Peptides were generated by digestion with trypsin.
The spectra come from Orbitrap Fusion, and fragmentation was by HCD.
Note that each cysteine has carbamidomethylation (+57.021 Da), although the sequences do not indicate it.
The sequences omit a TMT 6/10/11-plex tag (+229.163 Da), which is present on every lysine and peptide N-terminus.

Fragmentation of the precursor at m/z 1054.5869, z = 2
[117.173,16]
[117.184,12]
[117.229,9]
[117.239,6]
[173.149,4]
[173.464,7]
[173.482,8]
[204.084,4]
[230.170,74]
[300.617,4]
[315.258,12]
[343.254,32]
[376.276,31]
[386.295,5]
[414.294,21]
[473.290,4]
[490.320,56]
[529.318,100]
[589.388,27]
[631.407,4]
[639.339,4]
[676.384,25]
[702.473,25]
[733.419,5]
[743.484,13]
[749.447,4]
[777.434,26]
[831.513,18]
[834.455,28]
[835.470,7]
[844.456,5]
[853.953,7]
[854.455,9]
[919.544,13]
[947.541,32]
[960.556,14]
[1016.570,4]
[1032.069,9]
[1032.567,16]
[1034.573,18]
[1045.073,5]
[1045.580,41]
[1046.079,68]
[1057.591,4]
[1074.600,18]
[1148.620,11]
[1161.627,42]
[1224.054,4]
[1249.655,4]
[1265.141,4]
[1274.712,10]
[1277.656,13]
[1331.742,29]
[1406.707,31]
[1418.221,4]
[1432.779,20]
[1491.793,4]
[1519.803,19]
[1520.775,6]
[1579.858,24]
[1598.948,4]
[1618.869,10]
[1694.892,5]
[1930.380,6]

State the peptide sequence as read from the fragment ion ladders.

The precursor, m/z 1054.5869 with charge state 2+, has neutral mass 2107.159 Da.

y-ion ladder, read starting at the C-terminus, from H2O plus a proton (19.018):
y1 376.276: +357.258 = K(+229.16)
y2 490.320: +114.044 = N
y3 589.388: +99.068 = V
y4 702.473: +113.085 = L/I
y5 831.513: +129.040 = E
y6 960.556: +129.043 = E
y7 1074.600: +114.044 = N
y8 1161.627: +87.027 = S
y9 1274.712: +113.085 = L/I
y10 1331.742: +57.030 = G
y11 1432.779: +101.037 = T
y12 1579.858: +147.079 = F
y13 1694.892: +115.034 = D
Going from the last y ion to the whole peptide (MH+): 413.27 = a gap that fits A + L/I, after taking off the terminal +229.16 (order open)

Here is the b series, read from the N-terminus and starting from a proton (1.007):
b1 343.254: +342.247 = L/I with the terminal +229.16
b2 414.294: +71.040 = A
b3 529.318: +115.024 = D
b4 676.384: +147.066 = F
b5 777.434: +101.050 = T
b6 834.455: +57.021 = G
b7 947.541: +113.086 = L/I
b8 1034.573: +87.032 = S
b9 1148.620: +114.047 = N
b10 1277.656: +129.036 = E
b11 1406.707: +129.051 = E
b12 1519.803: +113.096 = L/I
b13 1618.869: +99.066 = V
From the final b ion to the full peptide (MH+, water subtracted): 471.29 = a gap that fits K(+229.16) + N (order open)

Matched to LADFTGLSNEELVNK, 2107.157 Da calc. Caveat: nothing in these steps tells L from I.

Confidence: 99%
Ions assigned: y1 376.276, y2 490.320, y3 589.388, y4 702.473, y5 831.513, y6 960.556, y7 1074.600, y8 1161.627, y9 1274.712, y10 1331.742, y11 1432.779, y12 1579.858, y13 1694.892, b1 343.254, b2 414.294, b3 529.318, b4 676.384, b5 777.434, b6 834.455, b7 947.541, b8 1034.573, b9 1148.620, b10 1277.656, b11 1406.707, b12 1519.803, b13 1618.869, y2-NH3 473.290, b8-H2O 1016.570, a1 315.258, a2 386.295, a7 919.544, a12 1491.793, precursor-H2O^2 1045.580, precursor-NH3^2 1046.079, whole tag 230.170